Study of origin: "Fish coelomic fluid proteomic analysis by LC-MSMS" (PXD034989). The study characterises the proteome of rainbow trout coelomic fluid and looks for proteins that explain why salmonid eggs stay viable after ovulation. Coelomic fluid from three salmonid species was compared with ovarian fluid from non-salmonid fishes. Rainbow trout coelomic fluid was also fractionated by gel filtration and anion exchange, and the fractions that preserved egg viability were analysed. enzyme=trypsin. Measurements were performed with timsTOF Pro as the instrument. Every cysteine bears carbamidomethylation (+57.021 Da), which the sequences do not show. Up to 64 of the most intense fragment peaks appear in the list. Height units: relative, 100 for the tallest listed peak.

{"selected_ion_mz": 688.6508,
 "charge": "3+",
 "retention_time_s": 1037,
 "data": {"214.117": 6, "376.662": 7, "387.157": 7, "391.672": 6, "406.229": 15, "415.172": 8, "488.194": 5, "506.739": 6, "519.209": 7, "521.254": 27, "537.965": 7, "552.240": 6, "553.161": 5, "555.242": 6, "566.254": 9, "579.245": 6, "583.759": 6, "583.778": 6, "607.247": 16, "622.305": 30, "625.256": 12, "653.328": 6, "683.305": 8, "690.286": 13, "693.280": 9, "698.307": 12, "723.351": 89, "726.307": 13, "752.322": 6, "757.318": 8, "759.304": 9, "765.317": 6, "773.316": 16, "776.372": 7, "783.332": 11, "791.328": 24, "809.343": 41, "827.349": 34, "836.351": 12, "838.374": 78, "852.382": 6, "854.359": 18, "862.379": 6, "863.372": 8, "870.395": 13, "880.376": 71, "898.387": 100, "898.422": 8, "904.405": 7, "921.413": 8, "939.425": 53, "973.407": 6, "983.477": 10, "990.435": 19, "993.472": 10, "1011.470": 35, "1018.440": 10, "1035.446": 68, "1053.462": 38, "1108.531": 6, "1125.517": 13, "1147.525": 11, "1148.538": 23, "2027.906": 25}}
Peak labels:
- 898.387: b9
- 723.351: y7
- 838.374: y8
- 880.376: b17(2+)
- 1035.446: y10-H2O
- 939.425: y9
- 809.343: b8-H2O
- 1053.462: y10
- 1011.470: b10
- 827.349: b8
- 622.305: y6
- 521.254: y5
- 1148.538: y11-H2O
- 607.247: b6-H2O
- 406.229: y4
- 726.307: b7
- 1125.517: b11
- 870.395: a9
- 698.307: a7
- 625.256: b6
- 983.477: a10
- 921.413: y9-H2O
- 583.778: y11(2+)
Match: EAGTHETTAINTDTTDTGTK (confidence 99%)
Monoisotopic mass: 2062.9291 Da; Share of listed intensity explained: 69%; Bond coverage: 12 of 19; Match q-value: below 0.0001; Observed mass: 2062.931 Da; Order taken from the database: E1-E6, G18-K20